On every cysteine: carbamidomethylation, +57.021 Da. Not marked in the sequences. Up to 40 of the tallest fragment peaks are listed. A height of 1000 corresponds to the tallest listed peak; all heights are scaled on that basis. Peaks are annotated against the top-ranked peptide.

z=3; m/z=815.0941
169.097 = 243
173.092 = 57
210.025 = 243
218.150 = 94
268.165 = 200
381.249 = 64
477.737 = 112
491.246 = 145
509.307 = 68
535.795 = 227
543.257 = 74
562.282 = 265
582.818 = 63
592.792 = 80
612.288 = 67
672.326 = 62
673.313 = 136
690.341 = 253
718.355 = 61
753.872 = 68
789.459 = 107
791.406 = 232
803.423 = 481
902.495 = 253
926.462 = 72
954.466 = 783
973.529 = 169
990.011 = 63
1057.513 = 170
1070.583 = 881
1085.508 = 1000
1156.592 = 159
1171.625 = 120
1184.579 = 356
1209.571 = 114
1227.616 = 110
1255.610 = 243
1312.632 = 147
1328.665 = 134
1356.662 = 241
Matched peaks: b9-NH3+ at 1085.508, y11+ at 1070.583, b8-NH3+ at 954.466, y8+ at 803.423, b10-NH3+ at 1184.579, y6+ at 562.282, y9+ at 902.495, y7+ at 690.341, b11-NH3+ at 1255.610, internal PA at 169.097, b12-NH3+ at 1356.662, b7-NH3+ at 791.406, y11++ at 535.795, internal PAV at 268.165, y10+ at 973.529, y5+ at 491.246, y7-NH3+ at 673.313, y12+ at 1171.625, b8-NH3++ at 477.737, y2+ at 218.150, b10-NH3++ at 592.792, b9-NH3++ at 543.257, internal PAVIQ at 509.307, internal PAVI at 381.249, y7-H2O+ at 672.326, internal AT at 173.092
Candidate: QETPRPVYMVATPAVIQAGSEAK, probability 90%
Mass error: +1.1 ppm
Intensity explained: 81%
Backbone bonds with an ion: 9 of 22
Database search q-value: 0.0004
Protein's organism: Salmo salar
Measured neutral mass: 2442.260 Da

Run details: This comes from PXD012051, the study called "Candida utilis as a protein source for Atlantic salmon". Sample organism: Salmo salar. Conditions of this sample: material: blood plasma. Digested with trypsin. These spectra were measured on Q Exactive.